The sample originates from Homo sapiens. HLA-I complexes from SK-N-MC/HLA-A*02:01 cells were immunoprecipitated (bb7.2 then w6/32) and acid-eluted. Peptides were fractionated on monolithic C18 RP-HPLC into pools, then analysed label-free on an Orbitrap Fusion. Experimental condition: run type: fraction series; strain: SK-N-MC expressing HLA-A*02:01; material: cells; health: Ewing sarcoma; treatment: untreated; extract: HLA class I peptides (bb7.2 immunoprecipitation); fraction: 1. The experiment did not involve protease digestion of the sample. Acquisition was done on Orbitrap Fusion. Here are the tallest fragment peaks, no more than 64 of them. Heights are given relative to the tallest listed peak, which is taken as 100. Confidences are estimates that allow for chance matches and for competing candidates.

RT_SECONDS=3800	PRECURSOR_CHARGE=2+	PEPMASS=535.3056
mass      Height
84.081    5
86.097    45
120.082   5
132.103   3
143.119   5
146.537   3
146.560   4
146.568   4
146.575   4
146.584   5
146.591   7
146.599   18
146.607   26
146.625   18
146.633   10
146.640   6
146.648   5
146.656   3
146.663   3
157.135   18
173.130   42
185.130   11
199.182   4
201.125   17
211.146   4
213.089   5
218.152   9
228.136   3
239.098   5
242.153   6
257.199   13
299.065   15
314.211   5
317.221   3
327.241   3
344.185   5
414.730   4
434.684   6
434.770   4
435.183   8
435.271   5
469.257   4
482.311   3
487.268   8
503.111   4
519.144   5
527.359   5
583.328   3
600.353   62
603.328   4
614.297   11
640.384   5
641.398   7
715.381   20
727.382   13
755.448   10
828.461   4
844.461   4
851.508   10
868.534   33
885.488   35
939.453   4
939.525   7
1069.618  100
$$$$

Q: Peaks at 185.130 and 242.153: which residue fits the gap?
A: Observed 57.023, residue mass 57.021, matched to glycine (G).

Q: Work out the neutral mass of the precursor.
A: A neutral mass of 1068.597 Da follows from (m/z − 1.00728) × 2.

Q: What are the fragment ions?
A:
132.10  y1
600.35  y6
715.38  y7
828.46  y8
885.49  y9
185.13  b2
242.15  b3
583.33  y6-NH3
157.14  a2
1069.62  parent
469.26  PSGAR internal
86.10  imm L/I

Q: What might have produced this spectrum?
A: ALGLDPSGARL
Assignment confidence: high
Not ruled out: none
Another precursor seems to contribute: SILNNPIVKA, 2+, precursor 534.83. Ions: b2 201.13, y2 218.15, b3 314.21, y3 317.22, y5 527.36, y7 755.45, b8 851.51, y8 868.53